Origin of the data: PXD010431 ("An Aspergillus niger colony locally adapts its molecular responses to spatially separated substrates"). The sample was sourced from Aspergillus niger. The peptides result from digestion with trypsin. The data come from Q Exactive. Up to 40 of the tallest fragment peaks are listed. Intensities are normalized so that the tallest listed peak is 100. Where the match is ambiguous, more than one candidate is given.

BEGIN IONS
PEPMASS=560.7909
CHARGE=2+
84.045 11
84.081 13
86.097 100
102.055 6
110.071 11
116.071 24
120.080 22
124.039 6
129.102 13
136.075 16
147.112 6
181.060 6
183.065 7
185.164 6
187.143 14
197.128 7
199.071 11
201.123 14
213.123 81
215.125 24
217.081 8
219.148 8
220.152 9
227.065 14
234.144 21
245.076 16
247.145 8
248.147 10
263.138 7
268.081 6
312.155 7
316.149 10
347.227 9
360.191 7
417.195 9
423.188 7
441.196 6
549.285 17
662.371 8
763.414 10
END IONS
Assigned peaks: 147.112 is y1; 234.144 is y2; 347.227 is y3; 549.285 is y5; 662.371 is y6; 763.414 is y7; 245.076 is b2; 129.102 is y1-H2O; 227.065 is b2-H2O; 441.196 is b4-H2O; 102.055 is a1; 217.081 is a2; 316.149 is int. LSD; 417.195 is int. TLSD; 84.045 is immonium E-H2O; 84.081 is immonium K-NH3; 86.097 is immonium L/I
Top candidate: EDITLSDISK - 0.99
Mods: none | Chemical formula: C47H81N11O20 | Calculated monoisotopic mass: 1119.5659 Da | Bond coverage: 7 of 9 | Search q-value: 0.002